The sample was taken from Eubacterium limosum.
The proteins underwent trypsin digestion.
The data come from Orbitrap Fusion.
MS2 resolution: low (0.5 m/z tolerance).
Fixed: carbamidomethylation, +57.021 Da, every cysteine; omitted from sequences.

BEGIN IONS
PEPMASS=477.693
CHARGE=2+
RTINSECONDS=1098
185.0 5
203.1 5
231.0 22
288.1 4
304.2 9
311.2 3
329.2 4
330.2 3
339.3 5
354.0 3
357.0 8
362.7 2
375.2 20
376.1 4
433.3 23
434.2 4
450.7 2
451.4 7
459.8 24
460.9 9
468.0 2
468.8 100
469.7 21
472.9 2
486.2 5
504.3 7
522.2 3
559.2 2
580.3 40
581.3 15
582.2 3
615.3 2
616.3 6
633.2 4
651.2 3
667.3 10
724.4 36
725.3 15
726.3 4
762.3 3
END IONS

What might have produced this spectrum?
DDGSFEER, 0.99

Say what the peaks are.
ion	m/z
a2+	203.1
b2+	231.0
b3+	288.1
y2+	304.2
b4-H2O+	357.0
y6++	362.7
b4+	375.2
b4+ isotope	376.1
y3+	433.3
y3+ isotope	434.2
p-H2O++	468.8
b5-H2O+	504.3
b5+	522.2
y4+	580.3
y4+ isotope	581.3
b6-H2O+	633.2
b6+	651.2
y5+	667.3
y6+	724.4
y6+ isotope	725.3
b7-H2O+	762.3

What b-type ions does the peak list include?
b2, b3, b4, b5 and b6.